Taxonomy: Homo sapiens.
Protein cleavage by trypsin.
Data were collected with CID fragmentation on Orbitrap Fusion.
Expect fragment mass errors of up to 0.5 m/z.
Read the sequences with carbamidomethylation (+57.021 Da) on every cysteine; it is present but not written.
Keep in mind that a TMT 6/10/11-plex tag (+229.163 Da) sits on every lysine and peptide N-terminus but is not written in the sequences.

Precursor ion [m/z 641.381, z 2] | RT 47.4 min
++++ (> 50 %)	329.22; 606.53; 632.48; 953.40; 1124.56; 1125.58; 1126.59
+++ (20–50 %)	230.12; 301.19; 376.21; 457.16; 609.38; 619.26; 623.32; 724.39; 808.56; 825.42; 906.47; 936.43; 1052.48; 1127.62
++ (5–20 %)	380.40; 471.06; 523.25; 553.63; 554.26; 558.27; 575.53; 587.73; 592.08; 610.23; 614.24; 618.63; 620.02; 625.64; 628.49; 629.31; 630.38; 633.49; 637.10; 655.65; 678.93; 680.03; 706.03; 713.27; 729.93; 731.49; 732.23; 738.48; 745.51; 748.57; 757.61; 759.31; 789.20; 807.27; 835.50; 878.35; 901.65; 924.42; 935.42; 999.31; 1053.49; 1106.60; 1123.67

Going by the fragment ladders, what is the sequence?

The 2+ precursor ion, m/z 641.381, has neutral mass 1280.747 Da.

Starting from water plus a proton (19.018), the y series reads from the C-terminus:
y1 376.21: +357.19 = K(+229.16)
y2 523.25: +147.04 = F
y4 724.39: +201.14 = a gap consistent with N + S
y5 825.42: +101.03 = T
y6 953.40: +127.98 = Q
What remains between the final y ion and the whole peptide (MH+)? 328.35 = V with the terminal +229.16

b ions, from the N-terminus, starting at a proton (1.007):
b1 329.22: +328.21 = V with the terminal +229.16
b2 457.16: +127.94 = Q
b3 558.27: +101.11 = T
b5 759.31: +201.04 = a gap consistent with N + S
b6 906.47: +147.16 = F
(MH+ - H2O) less the final b ion: 357.27 = K(+229.16)

These singly charged ions give only part of the sequence: VQT[201.04 Da]FK.

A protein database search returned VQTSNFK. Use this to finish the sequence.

201.04 Da is SN, whose residues add up to 201.075.
Calculated mass 1280.749 Da; observed 1280.747 Da.

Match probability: 0.99
Labelled peaks:
301.19	a_1
329.22	b_1
376.21	y_1
457.16	b_2
523.25	y_2
558.27	b_3
619.26	y_3-H2O
632.48	parent-H2O(2+)
724.39	y_4
759.31	b_5
807.27	y_5-H2O
825.42	y_5
878.35	a_6
906.47	b_6
935.42	y_6-H2O
953.40	y_6